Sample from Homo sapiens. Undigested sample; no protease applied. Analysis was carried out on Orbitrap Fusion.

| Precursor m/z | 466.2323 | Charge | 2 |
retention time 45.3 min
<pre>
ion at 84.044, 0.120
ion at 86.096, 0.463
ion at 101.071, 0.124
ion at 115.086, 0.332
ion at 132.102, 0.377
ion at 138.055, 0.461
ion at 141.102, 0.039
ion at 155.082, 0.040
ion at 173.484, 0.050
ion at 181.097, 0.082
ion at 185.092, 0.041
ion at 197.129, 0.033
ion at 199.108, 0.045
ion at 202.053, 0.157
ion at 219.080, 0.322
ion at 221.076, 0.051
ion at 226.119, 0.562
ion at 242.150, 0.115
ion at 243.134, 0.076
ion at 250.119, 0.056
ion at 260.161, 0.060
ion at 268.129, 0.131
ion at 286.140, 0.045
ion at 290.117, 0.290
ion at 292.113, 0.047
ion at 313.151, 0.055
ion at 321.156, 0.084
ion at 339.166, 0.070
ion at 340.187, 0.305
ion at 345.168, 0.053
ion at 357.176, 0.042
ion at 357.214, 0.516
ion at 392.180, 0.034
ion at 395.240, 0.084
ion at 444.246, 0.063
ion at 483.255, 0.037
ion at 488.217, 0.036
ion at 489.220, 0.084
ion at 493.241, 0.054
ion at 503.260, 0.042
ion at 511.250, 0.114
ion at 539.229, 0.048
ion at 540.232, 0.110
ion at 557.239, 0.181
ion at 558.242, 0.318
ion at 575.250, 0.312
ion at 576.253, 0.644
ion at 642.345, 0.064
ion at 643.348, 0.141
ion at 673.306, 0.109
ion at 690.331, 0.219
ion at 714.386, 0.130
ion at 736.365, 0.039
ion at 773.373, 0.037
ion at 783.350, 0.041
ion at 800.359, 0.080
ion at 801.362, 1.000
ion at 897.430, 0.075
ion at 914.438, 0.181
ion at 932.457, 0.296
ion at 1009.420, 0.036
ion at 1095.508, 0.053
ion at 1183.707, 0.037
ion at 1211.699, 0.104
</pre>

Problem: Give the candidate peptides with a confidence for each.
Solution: AM(ox)APTSPQI (confidence 0.99)

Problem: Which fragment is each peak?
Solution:
mz,ion
132.102,y(1)
260.161,y(2)
357.214,y(3)
444.246,y(4)
642.345,y(6)
219.080,b(2)
290.117,b(3)
488.217,b(5)
575.250,b(6)
800.359,b(8)
242.150,y(2)-18
243.134,y(2)-17
340.187,y(3)-17
155.082,b(2)-64
226.119,b(3)-64
511.250,b(6)-64
557.239,b(6)-18
736.365,b(8)-64
268.129,internal-PTS-18
286.140,internal-PTS
313.151,internal-SPQ
357.176,internal-APTS
84.044,imm Q-17
86.096,imm L/I
101.071,imm Q

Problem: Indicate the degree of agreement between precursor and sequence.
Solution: The calculated m/z comes out at 466.2313, for an error of +2.1 ppm.

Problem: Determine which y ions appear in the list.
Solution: y1, y2, y3, y4 and y6.

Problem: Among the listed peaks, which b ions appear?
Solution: b2, b3, b5, b6 and b8.

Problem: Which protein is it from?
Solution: Large ribosomal subunit protein bL9m (MRPL9, Q9BYD2), residues 259 to 267.